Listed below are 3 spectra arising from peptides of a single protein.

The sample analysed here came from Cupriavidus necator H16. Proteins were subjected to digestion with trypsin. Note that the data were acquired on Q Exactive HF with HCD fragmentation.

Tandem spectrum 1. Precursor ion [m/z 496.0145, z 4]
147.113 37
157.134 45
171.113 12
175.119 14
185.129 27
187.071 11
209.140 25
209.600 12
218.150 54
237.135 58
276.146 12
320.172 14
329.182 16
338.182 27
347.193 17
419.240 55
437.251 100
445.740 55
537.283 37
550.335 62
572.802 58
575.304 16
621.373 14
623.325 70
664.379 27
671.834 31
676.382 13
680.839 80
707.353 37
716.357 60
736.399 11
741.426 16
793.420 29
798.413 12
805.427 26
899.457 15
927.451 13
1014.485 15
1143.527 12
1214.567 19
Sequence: HVTVLADTAIRGGDLDEAK [firm, 99%]
Peak identities: y1 147.113; y2 218.150; y3 347.193; y5 575.304; y10²⁺ 537.283; y11²⁺ 572.802; y12²⁺ 623.325; y13²⁺ 680.839; y14²⁺ 716.357; b2 237.135; b3 338.182; b4 437.251; b5 550.335; b6 621.373; b7 736.399; y3-H2O 329.182; y13-H2O²⁺ 671.834; y14-H2O²⁺ 707.353; b3-H2O 320.172; b4-H2O 419.240; b9-H2O²⁺ 445.740; a2 209.140; int. LA-CO 157.134; int. LA 185.129; int. AD 187.071

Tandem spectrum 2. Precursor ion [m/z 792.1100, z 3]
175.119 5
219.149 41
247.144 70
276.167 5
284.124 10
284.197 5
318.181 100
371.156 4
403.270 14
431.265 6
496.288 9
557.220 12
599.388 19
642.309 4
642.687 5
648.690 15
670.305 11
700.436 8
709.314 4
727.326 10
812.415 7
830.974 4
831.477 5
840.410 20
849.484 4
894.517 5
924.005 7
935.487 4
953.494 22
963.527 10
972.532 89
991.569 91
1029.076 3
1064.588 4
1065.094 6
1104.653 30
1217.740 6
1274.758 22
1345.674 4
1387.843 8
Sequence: FVALPGESGELGILPGHTPLITR [firm, 99%]
Peak identities: y1 175.119; y2 276.167; y5 599.388; y6 700.436; y8 894.517; y9 991.569; y9²⁺ 496.288; y10 1104.653; y11 1217.740; y12 1274.758; y13 1387.843; y16²⁺ 830.974; y18²⁺ 924.005; y19²⁺ 972.532; y20²⁺ 1029.076; y21²⁺ 1064.588; b2 247.144; b3 318.181; b4 431.265; y19-H2O²⁺ 963.527; a2 219.149; a4 403.270; int. PGE 284.124; int. VAL 284.197; int. PGES 371.156; int. PGESGE 557.220; y16²⁺ iso1 831.477; y21²⁺ iso1 1065.094

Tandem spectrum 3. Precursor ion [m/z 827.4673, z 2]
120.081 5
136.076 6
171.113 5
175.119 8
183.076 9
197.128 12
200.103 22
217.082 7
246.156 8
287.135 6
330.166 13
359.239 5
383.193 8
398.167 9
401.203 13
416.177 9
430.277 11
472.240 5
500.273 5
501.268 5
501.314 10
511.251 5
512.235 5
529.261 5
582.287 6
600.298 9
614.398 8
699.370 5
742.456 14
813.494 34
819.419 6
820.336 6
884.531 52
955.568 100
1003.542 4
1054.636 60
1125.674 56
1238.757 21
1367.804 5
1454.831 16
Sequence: AQSELAVAAAQLAAIAR [firm, 99%]
Peak identities: y1 175.119; y2 246.156; y3 359.239; y4 430.277; y5 501.314; y6 614.398; y7 742.456; y8 813.494; y9 884.531; y10 955.568; y11 1054.636; y12 1125.674; y13 1238.757; y14 1367.804; y15 1454.831; b2 200.103; b3 287.135; b4 416.177; b5 529.261; b6 600.298; b7 699.370; b2-NH3 183.076; b4-H2O 398.167; b5-H2O 511.251; b5-NH3 512.235; b6-H2O 582.287; a5 501.268; int. AV 171.113; int. SE 217.082; int. SEL 330.166; int. SELA 401.203

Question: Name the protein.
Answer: ATP synthase epsilon chain (atpC, Q0K5M8).

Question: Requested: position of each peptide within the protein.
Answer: FVALPGESGELGILPGHTPLITR (22-44), HVTVLADTAIRGGDLDEAK (75-93), AQSELAVAAAQLAAIAR (117-133).

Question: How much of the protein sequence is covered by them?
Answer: They cover 59 of 138 residues (43%).